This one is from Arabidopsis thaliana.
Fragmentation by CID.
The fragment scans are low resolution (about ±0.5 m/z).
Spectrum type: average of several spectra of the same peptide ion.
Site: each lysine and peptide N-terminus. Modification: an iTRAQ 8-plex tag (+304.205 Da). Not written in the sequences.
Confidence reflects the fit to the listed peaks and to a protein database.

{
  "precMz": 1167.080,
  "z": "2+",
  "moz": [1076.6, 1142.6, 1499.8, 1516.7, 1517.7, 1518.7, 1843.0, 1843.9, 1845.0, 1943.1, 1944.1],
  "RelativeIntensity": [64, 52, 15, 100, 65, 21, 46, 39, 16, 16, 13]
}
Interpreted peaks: 1076.6 (y9); 1516.7 (y13); 1843.0 (y16 +LNV); 1142.6 (b8); 1499.8 (b11 +DNQ); 1943.1 (b15); 1517.7 (y13 iso1); 1843.9 (y16 iso1); 1944.1 (b15 iso1)
Call: ADLNVPLDDNQNITDDTR
Reliability: 0.90
Competing matches: -
Chemical formula: C89[13C]7H157N28[15N]O38
Theoretical neutral mass: 2332.1450 Da
Protein match: Phosphoglycerate kinase 2, chloroplastic (At1g56190, P50318)
Species: Arabidopsis thaliana
Residues the ladder does not order: A1-D2, L3-V5, P6-D8, N10-Q11, N12-D15, D16-R18